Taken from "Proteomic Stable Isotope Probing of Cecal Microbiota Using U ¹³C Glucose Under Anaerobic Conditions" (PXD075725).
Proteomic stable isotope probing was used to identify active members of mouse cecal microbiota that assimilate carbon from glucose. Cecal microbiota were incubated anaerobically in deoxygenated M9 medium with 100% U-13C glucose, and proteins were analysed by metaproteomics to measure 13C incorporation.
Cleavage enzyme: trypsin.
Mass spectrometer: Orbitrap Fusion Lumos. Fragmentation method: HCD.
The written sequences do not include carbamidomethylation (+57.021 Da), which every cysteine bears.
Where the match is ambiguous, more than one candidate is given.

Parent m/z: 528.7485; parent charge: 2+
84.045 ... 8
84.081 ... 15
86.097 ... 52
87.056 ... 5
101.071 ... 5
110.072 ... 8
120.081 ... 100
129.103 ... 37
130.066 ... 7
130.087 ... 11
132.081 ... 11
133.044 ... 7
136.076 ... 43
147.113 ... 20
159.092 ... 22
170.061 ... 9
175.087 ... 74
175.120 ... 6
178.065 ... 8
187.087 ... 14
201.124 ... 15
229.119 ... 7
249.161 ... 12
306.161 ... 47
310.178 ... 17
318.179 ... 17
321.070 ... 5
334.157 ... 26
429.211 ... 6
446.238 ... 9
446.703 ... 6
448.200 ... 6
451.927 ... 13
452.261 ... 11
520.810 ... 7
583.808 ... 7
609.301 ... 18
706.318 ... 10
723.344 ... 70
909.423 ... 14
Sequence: FWNYQGNK (confidence 0.99)
Modifications: none
Chemical formula: C50H65N13O13
Precursor error: -0.0 ppm
Bond coverage: 6 of 7
Measured neutral mass: 1055.482 Da
Peptide ends: one end was not made by the enzyme
Annotated peaks:
84.05,imm(Q-NH3)
84.08,imm(K-NH3)
87.06,imm(N)
101.07,imm(Q)
120.08,imm(F)
129.10,y1-H2O
130.09,y1-NH3
136.08,imm(Y)
147.11,y1
159.09,imm(W)
306.16,a2
318.18,y3
334.16,b2
429.21,y4-NH3
446.24,y4
446.70,y7-NH3++
448.20,b3
609.30,y5
706.32,y6-NH3
723.34,y6
909.42,y7